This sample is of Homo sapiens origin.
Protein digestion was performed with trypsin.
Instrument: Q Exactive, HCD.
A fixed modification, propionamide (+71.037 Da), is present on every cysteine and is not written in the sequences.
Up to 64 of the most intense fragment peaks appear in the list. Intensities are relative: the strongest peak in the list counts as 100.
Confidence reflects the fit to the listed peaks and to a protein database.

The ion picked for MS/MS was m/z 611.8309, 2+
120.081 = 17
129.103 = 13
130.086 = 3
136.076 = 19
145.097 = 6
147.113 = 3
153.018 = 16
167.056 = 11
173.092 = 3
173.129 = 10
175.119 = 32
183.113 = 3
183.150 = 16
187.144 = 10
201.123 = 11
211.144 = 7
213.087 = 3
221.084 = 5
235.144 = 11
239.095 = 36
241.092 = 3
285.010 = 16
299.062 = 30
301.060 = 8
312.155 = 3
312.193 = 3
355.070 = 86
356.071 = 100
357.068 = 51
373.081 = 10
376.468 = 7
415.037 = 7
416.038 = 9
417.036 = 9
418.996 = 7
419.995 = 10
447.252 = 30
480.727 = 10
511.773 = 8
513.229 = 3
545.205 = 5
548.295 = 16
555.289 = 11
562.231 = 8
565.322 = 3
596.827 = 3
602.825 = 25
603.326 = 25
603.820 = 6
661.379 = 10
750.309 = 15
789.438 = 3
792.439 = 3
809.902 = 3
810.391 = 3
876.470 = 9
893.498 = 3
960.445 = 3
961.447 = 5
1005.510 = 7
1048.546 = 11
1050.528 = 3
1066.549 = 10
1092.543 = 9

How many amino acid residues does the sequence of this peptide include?
10 residues long.

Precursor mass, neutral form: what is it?
The calculation (m/z − 1.00728) × 2 returns 1221.647 Da.

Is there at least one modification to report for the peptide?
The answer is no.

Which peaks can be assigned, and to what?
y1	175.119
y4	565.322
y7	893.498
y7^2	447.252
y8^2	511.773
y9^2	555.289
b2	201.123
b9	1048.546
y4-NH3	548.295
y5-NH3	661.379
y6-NH3	789.438
y7-NH3	876.470
y8-NH3	1005.510
y9-NH3	1092.543
b2-H2O	183.113
b3-H2O	312.155
a2	173.129
precursor-H2O^2	602.825
F immonium	120.081
precursor-H2O^2 iso1	603.326

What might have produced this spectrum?
LSESQLSFRR (confidence 99%)

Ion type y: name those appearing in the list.
y1, y4, y7, y8 and y9.

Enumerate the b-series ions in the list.
b2 and b9.

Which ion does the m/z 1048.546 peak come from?
The ion at m/z 1048.546 is b9, corresponding to the first 9 residues (LSESQLSFR), charge 1+.

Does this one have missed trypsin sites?
1: after R9.